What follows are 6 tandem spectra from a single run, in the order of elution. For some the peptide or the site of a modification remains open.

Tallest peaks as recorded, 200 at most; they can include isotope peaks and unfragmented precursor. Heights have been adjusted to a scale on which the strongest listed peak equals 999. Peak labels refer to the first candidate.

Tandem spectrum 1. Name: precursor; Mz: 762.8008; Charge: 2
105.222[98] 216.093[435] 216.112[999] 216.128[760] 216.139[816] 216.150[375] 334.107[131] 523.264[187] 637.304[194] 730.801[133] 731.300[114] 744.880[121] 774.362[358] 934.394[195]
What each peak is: y6 774.362, y7 934.394, y5 637.304, y4 523.264, precursor-64(2+) 730.801, b3 334.107, precursor-64(2+) M+1 731.300
Peptide: DAM(+15.99)EQC(+57.02)HNYNAR 0.90
Chemical formula: C59H89N21O23S2 | Mass error: -0.7 ppm | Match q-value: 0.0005 | Species: Homo sapiens | Precursor neutral mass: 1523.587 Da

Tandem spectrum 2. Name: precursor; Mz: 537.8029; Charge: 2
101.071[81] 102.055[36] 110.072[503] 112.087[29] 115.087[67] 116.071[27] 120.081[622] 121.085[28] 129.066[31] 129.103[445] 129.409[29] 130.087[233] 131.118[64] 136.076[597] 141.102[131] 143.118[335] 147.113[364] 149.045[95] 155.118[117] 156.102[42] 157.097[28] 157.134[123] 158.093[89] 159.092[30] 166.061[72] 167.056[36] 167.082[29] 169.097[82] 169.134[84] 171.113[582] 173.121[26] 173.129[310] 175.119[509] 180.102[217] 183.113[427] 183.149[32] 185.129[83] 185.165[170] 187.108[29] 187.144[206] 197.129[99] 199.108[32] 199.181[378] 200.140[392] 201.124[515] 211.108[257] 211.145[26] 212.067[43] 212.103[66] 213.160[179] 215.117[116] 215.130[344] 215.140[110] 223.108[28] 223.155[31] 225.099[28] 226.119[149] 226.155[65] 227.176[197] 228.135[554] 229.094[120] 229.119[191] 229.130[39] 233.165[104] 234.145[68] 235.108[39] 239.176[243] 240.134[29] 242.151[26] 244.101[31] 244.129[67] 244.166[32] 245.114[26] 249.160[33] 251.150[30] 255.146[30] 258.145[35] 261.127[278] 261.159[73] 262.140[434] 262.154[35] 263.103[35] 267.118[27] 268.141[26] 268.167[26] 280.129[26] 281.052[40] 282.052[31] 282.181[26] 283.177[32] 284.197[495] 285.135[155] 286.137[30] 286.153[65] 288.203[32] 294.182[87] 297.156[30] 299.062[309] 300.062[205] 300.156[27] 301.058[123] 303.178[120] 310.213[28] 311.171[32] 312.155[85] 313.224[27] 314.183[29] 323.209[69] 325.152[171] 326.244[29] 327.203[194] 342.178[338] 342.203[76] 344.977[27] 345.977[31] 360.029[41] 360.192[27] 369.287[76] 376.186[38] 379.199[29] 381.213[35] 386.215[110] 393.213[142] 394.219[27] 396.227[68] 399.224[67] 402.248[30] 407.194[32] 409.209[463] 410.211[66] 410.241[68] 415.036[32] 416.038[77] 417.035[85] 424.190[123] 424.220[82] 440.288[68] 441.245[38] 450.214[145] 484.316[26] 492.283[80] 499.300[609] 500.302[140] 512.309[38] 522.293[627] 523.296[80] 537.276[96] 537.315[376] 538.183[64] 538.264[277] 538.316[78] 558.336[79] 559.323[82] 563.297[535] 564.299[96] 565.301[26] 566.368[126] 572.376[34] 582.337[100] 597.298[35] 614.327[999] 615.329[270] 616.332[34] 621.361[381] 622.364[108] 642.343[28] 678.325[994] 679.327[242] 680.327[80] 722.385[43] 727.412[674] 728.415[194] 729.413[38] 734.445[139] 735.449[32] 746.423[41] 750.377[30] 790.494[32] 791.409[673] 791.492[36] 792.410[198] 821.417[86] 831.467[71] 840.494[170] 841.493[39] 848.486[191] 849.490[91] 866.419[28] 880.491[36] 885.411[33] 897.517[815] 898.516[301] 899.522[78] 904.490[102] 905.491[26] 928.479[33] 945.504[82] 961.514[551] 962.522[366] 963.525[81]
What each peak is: y5-64 614.327, y5 678.325, y8-64 897.517, y6-64 727.412, y6 791.409, y4-64 499.300, b2 171.113, y8 961.514, y4 563.297, y1 175.119, b3 284.197, y8 M+1 962.522, a2 143.118, y8-64 M+1 898.516, y5-64 M+1 615.329, y5 M+1 679.327, y6 M+1 792.410, y6-64 M+1 728.415, y7-64 840.494, y3 450.214, y4-64 M+1 500.302, y2 303.178, y3-64 386.215, y7 904.490, y4 M+1 564.299, y1-17 158.093, Imm-Q 101.071, y8 M+2 963.525, y5 M+2 680.327, y8-64 M+2 899.522, int(LLD) 342.203, int(GLLD) 399.224, y2-17 286.153, y7-64 M+1 841.493, b5 512.309, y6-64 M+2 729.413, y5-64 M+2 616.332, Imm-R-17 112.087, y7 M+1 905.491, y4 M+2 565.301, a5 484.316
Peptide: IGLLDLM(+15.99)QR 0.99
Chemical formula: C46H83N13O14S | Mass error: +0.9 ppm | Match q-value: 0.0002 | Species: Homo sapiens | Precursor neutral mass: 1073.591 Da

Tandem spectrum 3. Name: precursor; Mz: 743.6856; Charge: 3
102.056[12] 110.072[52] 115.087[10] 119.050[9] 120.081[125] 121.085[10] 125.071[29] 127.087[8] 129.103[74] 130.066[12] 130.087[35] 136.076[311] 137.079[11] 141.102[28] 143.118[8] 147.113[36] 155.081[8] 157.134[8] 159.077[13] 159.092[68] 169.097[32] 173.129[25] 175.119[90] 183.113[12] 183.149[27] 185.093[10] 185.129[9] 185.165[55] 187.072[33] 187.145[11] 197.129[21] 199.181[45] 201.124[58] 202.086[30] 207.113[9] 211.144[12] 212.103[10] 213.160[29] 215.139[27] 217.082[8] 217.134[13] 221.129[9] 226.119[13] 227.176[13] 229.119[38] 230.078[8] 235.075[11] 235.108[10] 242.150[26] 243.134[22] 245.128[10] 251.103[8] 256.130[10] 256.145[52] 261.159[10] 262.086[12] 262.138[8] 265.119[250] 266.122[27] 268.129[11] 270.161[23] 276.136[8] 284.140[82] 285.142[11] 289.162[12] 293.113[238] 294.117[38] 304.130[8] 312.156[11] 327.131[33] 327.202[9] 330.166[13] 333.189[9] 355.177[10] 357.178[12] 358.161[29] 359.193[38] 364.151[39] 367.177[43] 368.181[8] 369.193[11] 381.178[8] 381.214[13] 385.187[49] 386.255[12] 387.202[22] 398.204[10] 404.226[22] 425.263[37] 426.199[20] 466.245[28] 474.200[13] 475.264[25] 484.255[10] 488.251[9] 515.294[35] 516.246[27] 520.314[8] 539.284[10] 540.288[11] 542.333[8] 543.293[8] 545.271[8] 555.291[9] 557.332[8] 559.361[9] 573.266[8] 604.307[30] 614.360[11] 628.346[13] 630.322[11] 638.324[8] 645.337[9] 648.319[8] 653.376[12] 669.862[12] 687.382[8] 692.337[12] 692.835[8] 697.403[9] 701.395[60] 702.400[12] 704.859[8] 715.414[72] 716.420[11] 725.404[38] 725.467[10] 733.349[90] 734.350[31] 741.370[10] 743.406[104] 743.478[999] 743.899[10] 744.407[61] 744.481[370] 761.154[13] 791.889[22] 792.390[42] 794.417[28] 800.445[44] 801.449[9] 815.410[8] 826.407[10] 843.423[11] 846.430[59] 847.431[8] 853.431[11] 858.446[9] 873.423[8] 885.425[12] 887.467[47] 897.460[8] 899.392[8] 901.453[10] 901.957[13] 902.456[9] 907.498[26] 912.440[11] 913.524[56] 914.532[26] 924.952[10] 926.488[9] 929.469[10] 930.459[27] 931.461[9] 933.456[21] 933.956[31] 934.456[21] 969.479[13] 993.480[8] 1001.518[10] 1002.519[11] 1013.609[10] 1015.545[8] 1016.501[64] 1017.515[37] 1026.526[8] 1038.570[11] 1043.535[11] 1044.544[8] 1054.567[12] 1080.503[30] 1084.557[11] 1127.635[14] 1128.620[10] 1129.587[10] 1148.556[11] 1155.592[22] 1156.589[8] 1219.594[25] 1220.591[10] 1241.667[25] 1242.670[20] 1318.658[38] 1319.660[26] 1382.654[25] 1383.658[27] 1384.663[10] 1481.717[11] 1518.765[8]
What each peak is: Imm-Y 136.076, a2 265.119, b2 293.113, y1-18 129.103, Imm-W 159.092, y6 701.395, int(PWT) 385.187, y7 887.467, int(PWT-18) 367.177, y13(2+) M+1 792.390, b3 364.151, y3 359.193, b2 M+1 294.117, y11-64 1318.658, y1 147.113, y4 515.294, y1-17 130.087, y15(2+) M+1 933.956, y11 M+1 1383.658, a2 M+1 266.122, y11-64 M+1 1319.660, y10 1219.594, y11 1382.654, y13(2+) 791.889, y10-64 1155.592, int(WTV) 387.202, y15(2+) M+2 934.456, y15(2+) 933.456, y15-64(2+) M+1 901.957, Imm-E 102.056, y6 M+1 702.400, Imm-Y M+1 137.079, y12 1481.717, y8 M+1 1002.519, y9-64 1084.557, int(WTV-18) 369.193, y5 614.360, y9 1148.556, y8 1001.518, y11 M+2 1384.663, int(APW) 355.177, y15-64(2+) 901.453, y12(2+) 741.370, int(PWTV) 484.255, y10 M+1 1220.591, y15-64(2+) M+2 902.456, y10-64 M+1 1156.589, int(PWT-18) M+1 368.181, y2 262.138, y13-64 1518.765
Peptide: YEAPWTVYAM(+15.99)NWSVRPDK 0.99
Chemical formula: C103H145N25O29S | Mass error: -0.5 ppm | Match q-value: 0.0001 | Precursor neutral mass: 2228.035 Da

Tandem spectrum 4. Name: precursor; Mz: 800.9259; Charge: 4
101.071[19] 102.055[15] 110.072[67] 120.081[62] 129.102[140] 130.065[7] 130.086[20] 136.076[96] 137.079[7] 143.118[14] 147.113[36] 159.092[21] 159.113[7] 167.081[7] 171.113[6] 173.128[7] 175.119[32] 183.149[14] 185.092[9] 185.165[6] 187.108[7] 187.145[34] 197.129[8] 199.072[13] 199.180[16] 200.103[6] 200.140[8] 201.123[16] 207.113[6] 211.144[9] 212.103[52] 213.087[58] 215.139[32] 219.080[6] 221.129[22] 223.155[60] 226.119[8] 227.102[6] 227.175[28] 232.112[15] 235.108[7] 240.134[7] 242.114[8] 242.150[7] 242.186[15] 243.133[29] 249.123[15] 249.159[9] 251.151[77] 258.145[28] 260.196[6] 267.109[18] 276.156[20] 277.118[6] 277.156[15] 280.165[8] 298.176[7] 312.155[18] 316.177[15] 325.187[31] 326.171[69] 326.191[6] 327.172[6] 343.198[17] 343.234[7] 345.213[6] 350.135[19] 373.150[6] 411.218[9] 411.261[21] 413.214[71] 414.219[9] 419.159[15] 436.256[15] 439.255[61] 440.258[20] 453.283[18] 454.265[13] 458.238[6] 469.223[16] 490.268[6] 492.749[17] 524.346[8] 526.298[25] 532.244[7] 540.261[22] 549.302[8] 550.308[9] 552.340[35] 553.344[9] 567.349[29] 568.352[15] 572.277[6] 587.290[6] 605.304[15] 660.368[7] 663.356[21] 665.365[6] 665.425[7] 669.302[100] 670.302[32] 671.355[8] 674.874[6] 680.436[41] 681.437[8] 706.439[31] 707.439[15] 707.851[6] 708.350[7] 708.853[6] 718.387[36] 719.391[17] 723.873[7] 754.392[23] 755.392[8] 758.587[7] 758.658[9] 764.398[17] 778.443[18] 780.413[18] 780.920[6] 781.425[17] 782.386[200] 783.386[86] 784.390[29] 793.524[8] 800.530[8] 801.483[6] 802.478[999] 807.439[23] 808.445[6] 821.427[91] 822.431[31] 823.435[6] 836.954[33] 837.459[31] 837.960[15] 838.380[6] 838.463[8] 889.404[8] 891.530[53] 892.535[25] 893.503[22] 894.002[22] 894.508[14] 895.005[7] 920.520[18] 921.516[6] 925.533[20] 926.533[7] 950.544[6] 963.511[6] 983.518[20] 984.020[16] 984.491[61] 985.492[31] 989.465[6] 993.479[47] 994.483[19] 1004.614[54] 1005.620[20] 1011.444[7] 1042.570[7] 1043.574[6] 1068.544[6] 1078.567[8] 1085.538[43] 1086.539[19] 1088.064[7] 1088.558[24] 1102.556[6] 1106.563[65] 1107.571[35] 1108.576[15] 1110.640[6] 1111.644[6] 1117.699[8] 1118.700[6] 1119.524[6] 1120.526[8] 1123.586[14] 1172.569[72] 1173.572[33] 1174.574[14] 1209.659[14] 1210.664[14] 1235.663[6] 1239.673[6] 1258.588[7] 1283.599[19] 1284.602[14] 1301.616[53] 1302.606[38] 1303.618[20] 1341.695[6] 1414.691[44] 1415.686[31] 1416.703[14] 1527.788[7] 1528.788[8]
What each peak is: no ion series assigned
Peptide: unidentified
Precursor neutral mass: 3199.674 Da

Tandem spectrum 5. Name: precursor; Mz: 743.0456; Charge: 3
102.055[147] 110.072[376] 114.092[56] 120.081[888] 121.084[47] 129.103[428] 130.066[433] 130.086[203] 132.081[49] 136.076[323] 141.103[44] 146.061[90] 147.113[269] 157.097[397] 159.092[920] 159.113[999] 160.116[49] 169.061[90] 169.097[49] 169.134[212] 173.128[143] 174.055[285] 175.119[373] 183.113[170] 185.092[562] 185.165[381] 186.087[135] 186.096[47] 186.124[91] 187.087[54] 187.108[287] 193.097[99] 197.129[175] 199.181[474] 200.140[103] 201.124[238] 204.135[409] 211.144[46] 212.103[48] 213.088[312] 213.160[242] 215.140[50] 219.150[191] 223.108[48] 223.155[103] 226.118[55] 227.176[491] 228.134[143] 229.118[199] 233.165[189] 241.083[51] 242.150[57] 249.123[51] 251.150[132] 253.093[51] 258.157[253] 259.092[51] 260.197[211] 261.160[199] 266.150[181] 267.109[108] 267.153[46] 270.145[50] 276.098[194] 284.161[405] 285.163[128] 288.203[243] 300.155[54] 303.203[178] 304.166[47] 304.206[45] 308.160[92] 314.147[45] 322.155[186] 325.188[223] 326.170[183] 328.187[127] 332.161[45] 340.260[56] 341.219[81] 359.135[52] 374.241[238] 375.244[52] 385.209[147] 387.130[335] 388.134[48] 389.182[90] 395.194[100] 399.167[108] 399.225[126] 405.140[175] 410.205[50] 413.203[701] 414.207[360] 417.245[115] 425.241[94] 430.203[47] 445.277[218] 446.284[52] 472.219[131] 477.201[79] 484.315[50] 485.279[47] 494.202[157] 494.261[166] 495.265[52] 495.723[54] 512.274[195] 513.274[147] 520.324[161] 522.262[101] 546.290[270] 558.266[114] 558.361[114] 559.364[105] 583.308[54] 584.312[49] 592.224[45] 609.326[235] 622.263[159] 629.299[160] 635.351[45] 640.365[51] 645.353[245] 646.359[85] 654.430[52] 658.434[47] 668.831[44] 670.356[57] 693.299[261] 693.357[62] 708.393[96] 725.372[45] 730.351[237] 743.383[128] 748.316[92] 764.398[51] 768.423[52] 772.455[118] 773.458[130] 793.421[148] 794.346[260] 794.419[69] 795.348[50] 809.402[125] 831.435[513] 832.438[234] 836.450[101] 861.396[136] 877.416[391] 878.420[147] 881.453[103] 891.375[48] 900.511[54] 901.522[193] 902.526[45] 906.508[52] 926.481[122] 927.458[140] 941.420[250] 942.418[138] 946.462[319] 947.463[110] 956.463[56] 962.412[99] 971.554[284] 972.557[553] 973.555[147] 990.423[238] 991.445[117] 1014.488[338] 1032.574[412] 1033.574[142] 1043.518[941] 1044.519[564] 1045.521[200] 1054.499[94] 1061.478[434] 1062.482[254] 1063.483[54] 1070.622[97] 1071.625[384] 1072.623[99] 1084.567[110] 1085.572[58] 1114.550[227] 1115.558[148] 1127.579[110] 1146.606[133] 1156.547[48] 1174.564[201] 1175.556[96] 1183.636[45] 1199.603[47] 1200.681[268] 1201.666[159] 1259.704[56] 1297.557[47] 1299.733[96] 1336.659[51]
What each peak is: no ion series assigned
Peptide: unidentified
Precursor neutral mass: 2226.115 Da
Part of the spectrum fits: SPVEVAQDVLAAVGK [z=2] - y1 147.113, b2 185.092, y2 204.135, b3 284.161, y3 303.203, y4 374.241, b4 413.203, y5 445.277, b5 512.274, y6 558.361, b6 583.308, y8 772.455, y9 900.511, y10 971.554, y11 1070.622

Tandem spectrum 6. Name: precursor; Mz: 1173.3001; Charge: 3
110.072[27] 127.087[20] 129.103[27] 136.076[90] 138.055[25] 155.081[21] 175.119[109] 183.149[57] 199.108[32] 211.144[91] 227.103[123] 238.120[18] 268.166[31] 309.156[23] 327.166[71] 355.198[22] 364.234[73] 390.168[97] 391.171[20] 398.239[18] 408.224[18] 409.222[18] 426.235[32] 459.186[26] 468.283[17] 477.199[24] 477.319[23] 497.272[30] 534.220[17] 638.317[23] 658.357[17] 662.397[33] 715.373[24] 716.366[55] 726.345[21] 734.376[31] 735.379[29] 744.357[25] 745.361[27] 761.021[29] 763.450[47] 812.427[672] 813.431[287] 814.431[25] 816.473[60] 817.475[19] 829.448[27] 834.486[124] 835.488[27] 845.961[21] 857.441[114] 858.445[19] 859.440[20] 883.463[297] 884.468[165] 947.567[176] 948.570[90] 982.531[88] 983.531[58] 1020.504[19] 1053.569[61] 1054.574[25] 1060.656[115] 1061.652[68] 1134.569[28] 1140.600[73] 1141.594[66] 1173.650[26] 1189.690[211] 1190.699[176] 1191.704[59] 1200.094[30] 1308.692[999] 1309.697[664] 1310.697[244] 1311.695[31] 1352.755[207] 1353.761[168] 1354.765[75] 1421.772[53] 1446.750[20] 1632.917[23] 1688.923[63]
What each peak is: no ion series assigned
Peptide: none found
Precursor neutral mass: 3516.878 Da

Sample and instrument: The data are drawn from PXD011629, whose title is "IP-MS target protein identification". Monoclonal antibodies were used to immunoprecipitate their target proteins from cell culture extracts, maize or zebrafish tissue lysates. The specific bands, identified by comparison with a negative antibody control on SDS-PAGE and Western blot, were excised and analysed by LC-MS/MS to identify the antigen. Conditions of this sample: material: SDS-PAGE gel band of immunoprecipitate; treatment: immunoprecipitation with monoclonal antibody; extract: antibody pull-down, in-gel digest. The protease here was trypsin. Fragmentation method: HCD.